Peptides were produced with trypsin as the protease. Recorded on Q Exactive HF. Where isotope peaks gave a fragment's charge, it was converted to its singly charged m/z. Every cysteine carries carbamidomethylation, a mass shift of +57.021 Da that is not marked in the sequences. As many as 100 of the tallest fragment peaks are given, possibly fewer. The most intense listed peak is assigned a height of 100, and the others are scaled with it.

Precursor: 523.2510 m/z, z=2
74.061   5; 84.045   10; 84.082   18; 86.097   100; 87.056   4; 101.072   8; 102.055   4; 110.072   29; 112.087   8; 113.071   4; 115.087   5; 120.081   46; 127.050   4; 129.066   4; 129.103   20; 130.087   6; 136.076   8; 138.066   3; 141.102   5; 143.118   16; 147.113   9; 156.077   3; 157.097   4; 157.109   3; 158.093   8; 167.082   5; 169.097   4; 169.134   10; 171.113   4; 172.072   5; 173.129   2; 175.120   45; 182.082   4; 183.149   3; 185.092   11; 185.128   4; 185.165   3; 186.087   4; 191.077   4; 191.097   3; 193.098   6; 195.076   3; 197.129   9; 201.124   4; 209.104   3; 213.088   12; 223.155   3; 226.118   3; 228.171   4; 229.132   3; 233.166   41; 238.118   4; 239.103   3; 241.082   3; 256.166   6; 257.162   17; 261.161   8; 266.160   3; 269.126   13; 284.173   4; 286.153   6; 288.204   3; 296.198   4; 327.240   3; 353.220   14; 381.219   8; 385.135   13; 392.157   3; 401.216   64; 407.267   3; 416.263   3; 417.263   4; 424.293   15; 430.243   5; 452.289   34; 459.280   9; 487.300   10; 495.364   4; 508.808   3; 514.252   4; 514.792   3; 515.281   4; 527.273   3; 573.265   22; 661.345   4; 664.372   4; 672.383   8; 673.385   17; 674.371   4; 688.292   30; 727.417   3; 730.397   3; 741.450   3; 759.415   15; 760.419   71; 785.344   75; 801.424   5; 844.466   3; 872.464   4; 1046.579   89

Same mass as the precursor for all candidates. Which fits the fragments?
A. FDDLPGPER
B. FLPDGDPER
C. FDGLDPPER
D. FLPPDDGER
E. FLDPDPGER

The peptide is FLPDGDPER (B). b and y ions matched in the spectrum: 2 for A, 6 for B, 2 for C, 4 for D and 4 for E.

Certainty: probable
Peak annotations:
- 175.120: y1
- 401.216: y3
- 573.265: y5
- 688.292: y6
- 785.344: y7
- 261.161: b2
- 157.109: y1-H2O
- 158.093: y1-NH3
- 286.153: y2-H2O
- 233.166: a2
- 514.252: parent-H2O^2
- 385.135: PDGD internal
- 84.045: immonium E-H2O
- 86.097: immonium L/I
- 102.055: immonium E
- 112.087: immonium R-NH3
- 120.081: immonium F